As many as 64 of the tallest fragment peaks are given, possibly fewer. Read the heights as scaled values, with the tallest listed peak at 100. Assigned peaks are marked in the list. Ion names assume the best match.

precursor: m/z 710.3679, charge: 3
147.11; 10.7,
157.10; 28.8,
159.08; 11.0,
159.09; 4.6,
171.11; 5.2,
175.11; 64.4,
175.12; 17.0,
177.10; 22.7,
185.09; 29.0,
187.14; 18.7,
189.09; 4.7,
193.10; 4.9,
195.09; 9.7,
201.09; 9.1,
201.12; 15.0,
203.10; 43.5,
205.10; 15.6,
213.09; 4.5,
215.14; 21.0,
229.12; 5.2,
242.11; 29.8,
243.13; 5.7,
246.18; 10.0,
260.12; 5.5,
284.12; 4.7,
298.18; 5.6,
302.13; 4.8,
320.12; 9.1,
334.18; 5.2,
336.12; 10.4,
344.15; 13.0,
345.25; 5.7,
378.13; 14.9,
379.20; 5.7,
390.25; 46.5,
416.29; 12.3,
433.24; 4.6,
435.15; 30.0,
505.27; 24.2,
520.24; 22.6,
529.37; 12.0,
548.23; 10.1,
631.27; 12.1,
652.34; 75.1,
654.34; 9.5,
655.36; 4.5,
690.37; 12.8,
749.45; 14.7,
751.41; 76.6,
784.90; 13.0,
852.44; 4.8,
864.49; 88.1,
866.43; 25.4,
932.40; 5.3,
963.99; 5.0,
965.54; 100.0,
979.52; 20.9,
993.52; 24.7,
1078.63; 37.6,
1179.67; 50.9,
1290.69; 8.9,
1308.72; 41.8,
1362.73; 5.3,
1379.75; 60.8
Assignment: no confident match
Neutral mass: 2128.082 Da

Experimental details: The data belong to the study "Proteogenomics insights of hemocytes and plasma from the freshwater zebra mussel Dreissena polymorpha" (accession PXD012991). Derived from Dreissena polymorpha. The protein sample was treated with trypsin for digestion. Analysis was carried out on Q Exactive.